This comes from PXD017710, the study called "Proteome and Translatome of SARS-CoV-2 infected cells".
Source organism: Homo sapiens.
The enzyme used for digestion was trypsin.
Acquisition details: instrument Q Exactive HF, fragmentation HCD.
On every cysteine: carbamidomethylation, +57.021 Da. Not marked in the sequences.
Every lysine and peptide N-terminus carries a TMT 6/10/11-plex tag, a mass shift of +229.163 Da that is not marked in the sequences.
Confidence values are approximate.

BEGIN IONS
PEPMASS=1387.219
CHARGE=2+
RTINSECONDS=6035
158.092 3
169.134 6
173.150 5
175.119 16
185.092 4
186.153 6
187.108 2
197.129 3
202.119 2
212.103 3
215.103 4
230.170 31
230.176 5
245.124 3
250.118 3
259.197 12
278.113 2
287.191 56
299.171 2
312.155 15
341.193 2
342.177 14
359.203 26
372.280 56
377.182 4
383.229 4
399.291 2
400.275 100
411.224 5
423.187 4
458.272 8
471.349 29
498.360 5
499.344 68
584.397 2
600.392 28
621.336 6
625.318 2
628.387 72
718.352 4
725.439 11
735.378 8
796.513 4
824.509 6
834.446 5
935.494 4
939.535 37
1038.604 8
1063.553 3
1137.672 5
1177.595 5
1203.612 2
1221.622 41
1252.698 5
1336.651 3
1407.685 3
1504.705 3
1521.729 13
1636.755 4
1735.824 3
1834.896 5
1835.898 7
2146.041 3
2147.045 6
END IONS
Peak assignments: 175.12 [y1] | 359.20 [y3] | 458.27 [y4] | 621.34 [y5] | 735.38 [y6] | 834.45 [y7] | 935.49 [y8] | 1063.55 [y9] | 1221.62 [y11] | 1336.65 [y12] | 1407.69 [y13] | 1521.73 [y14] | 1636.76 [y15] | 1735.82 [y16] | 1834.90 [y17] | 2146.04 [y20] | 287.19 [b1] | 400.28 [b2] | 499.34 [b3] | 628.39 [b4] | 725.44 [b5] | 824.51 [b6] | 939.54 [b7] | 1038.60 [b8] | 1137.67 [b9] | 1252.70 [b10] | 158.09 [y1-NH3] | 245.12 [y2-NH3] | 341.19 [y3-H2O] | 342.18 [y3-NH3] | 718.35 [y6-NH3] | 1203.61 [y11-H2O] | 1504.71 [y14-NH3] | 259.20 [a1] | 372.28 [a2] | 471.35 [a3] | 600.39 [a4] | 796.51 [a6] | 169.13 [internal PV-CO] | 185.09 [internal PS] | 187.11 [internal VD-CO] | 197.13 [internal PV] | 215.10 [internal VD] | 250.12 [internal NY-CO] | 278.11 [internal NY] | 312.16 [internal PVD] | 377.18 [internal VNY] | 411.22 [internal PVDV] | 625.32 [internal PVDVVD] | 230.17 [tag ion] | 1835.90 [y17 isotope] | 2147.05 [y20 isotope]
Proposed peptide: GLVEPVDVVDNADGTQTVNYVPSR
Match confidence: high
Runners-up: nothing close
Modified residues: only the fixed ones | Calculated monoisotopic mass: 2772.4133 Da | Matched intensity: 95% | Bonds covered: 21 of 23 | Species: Homo sapiens